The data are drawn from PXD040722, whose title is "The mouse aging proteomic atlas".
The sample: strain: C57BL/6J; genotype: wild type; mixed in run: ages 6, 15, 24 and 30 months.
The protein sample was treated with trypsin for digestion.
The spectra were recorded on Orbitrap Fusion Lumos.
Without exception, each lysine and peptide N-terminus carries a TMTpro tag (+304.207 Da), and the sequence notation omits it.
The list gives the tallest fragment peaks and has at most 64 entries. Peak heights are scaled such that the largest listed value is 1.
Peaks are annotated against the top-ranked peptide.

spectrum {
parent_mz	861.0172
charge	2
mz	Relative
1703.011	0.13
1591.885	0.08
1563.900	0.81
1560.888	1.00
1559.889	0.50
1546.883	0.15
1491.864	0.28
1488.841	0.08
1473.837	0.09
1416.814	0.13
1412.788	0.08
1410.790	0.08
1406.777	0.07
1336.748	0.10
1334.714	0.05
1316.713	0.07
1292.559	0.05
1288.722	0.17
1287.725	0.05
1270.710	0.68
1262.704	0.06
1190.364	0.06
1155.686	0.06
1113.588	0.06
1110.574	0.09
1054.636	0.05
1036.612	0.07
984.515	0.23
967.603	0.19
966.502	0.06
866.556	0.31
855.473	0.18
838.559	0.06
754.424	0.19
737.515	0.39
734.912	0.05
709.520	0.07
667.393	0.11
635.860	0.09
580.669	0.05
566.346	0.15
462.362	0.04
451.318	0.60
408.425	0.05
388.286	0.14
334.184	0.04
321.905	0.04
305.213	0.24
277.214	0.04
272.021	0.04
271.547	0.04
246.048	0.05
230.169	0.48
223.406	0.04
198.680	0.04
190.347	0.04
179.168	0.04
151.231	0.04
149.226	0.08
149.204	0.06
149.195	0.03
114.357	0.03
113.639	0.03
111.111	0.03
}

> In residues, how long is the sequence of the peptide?
The peptide is 7 residues long.

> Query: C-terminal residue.
Lysine, K.

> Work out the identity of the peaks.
[(451.318, "y1 +K"), (566.346, "y2 +D"), (667.393, "y3 +T"), (754.424, "y4 +S"), (855.473, "y5 +T"), (984.515, "y6 +E"), (737.515, "b1 +K"), (866.556, "b2 +E"), (967.603, "b3 +T"), (1054.636, "b4 +S"), (1155.686, "b5 +T"), (1270.710, "b6 +D"), (635.860, "b6^2"), (966.502, "y6-H2O"), (709.520, "a1"), (838.559, "a2"), (305.213, "cleaved tag")]

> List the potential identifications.
KETSTDK
Conf.: near certain
Other contenders: none in contention